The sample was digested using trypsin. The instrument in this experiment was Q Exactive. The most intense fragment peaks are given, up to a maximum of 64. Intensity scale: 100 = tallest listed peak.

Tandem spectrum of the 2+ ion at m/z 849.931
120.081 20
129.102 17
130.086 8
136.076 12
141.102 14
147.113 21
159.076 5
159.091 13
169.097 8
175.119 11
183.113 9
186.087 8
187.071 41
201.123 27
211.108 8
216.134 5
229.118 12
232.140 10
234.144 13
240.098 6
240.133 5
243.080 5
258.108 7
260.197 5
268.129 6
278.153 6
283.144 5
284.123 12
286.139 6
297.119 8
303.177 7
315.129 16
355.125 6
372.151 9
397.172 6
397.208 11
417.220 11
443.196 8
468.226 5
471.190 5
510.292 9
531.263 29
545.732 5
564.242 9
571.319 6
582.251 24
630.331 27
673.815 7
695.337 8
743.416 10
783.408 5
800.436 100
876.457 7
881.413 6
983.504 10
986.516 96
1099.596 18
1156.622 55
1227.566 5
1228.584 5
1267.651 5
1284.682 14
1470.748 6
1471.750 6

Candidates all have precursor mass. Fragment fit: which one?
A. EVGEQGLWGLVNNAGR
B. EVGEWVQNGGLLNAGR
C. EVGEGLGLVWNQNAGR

Choose A, EVGEQGLWGLVNNAGR.

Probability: 0.99
Fragment assignments: y8 = 800.44, y9 = 986.52, y11 = 1156.62, internal GE = 187.07, y5 = 531.26, a2 = 201.12, y6 = 630.33, b6-H2O = 582.25, y10 = 1099.60, internal GEQ = 315.13, y12 = 1284.68, Imm-W = 159.09, b2 = 229.12, y4 = 417.22, y1 = 175.12, y7 = 743.42, y2 = 232.14, internal GEQG = 372.15, b7-H2O = 695.34, b2-H2O = 211.11, internal GEQ-H2O = 297.12, internal QG = 186.09, y3 = 303.18, internal EQ = 258.11, b4-H2O = 397.17, b8-H2O = 881.41, y14 13C = 1471.75, b3 = 286.14, b3-H2O = 268.13, y14 = 1470.75, internal EQ-H2O = 240.10, y12-NH3 = 1267.65, internal GE-CO = 159.08, y8-NH3 = 783.41